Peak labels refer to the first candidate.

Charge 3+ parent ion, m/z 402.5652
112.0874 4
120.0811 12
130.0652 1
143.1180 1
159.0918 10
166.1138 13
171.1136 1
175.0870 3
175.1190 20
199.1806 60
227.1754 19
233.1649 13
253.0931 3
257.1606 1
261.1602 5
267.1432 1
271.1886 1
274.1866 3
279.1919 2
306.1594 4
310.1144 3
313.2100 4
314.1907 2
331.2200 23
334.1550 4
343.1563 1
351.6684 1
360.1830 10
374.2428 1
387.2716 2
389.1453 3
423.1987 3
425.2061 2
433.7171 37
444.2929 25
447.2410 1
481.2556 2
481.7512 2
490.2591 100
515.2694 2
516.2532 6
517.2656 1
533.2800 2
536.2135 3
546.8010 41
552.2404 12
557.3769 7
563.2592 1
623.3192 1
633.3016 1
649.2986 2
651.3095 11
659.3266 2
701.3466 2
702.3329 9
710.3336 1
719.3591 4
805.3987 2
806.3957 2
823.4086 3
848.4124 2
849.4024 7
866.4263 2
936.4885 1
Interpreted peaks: 175.1190: y1 | 331.2200: y2 | 166.1138: y2 2+ | 533.2800: y4 | 267.1432: y4 2+ | 719.3591: y5 | 360.1830: y5 2+ | 866.4263: y6 | 433.7171: y6 2+ | 490.2591: y7 2+ | 546.8010: y8 2+ | 227.1754: b2 | 313.2100: y2-H2O | 314.1907: y2-NH3 | 515.2694: y4-H2O | 516.2532: y4-NH3 | 701.3466: y5-H2O | 702.3329: y5-NH3 | 351.6684: y5-NH3 2+ | 848.4124: y6-H2O | 849.4024: y6-NH3 | 425.2061: y6-NH3 2+ | 481.2556: y7-H2O 2+ | 481.7512: y7-NH3 2+ | 199.1806: a2 | 233.1649: int(IF-CO) | 261.1602: int(IF) | 306.1594: int(FW-CO) | 334.1550: int(FW) | 374.2428: int(LIF) | 389.1453: int(WSD) | 447.2410: int(IFW) | 536.2135: int(FWSD) | 112.0874: imm(R-NH3) | 120.0811: imm(F) | 159.0918: imm(W)
Matches: {"LLIFWSDRR": "99%"}
PTMs: none; Elemental formula: C57H88N16O13; Precursor error: +1.7 ppm; Bonds covered: 7 of 8; Precursor neutral mass: 1204.674 Da; Order not shown by the fragments: S6-D7

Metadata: The sample is from Homo sapiens. Experimental condition: strain: HEK293T; medium: DMEM with 10% fetal calf serum and 2 mM glutamine; method: Q Exactive, HCD, label-free. Digest: trypsin. Ions fragmented via HCD.